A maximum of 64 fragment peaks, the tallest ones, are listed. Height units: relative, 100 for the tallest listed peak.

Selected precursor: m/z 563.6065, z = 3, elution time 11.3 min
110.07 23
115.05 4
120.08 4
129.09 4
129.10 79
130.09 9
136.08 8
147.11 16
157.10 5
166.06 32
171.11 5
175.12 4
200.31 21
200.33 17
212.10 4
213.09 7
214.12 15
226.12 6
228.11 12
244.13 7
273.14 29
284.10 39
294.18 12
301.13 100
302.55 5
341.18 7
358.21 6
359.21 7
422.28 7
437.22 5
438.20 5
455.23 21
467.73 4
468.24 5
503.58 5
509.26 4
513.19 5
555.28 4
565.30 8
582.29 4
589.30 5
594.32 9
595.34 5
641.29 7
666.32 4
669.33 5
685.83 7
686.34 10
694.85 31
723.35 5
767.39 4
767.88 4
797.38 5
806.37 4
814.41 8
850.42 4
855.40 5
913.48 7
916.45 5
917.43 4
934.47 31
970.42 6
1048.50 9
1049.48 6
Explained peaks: [(147.11, "y1"), (294.18, "y2"), (422.28, "y3"), (594.32, "y5"), (723.35, "y6"), (934.47, "y8"), (467.73, "y8++"), (1048.50, "y9"), (694.85, "y12++"), (301.13, "b2"), (129.10, "y1-H2O"), (130.09, "y1-NH3"), (916.45, "y8-H2O"), (917.43, "y8-NH3"), (685.83, "y12-H2O++"), (686.34, "y12-NH3++"), (273.14, "a2"), (212.10, "internal NP"), (213.09, "internal PD"), (244.13, "internal DK"), (341.18, "internal PDK"), (455.23, "internal PDKN"), (513.19, "internal PNEGD"), (641.29, "internal PNEGDK"), (666.32, "internal PDKNPN"), (110.07, "imm H"), (120.08, "imm F"), (136.08, "imm Y"), (468.24, "y8++ M+1")]
Assignment: YHPDKNPNEGDKFK
Confidence: 99%
Mods: none; Formula: C75H109N21O24; Calculated monoisotopic mass: 1687.7954 Da; Cleavages seen: 8 of 13; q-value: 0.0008; Measured neutral mass: 1687.798 Da

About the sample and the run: In terms of species, the sample is from Tenebrio molitor. Experimental condition: material: ovary; time: 1 days post-eclosion. The protease used was trypsin. How were the spectra acquired? On Q Exactive HF, using HCD.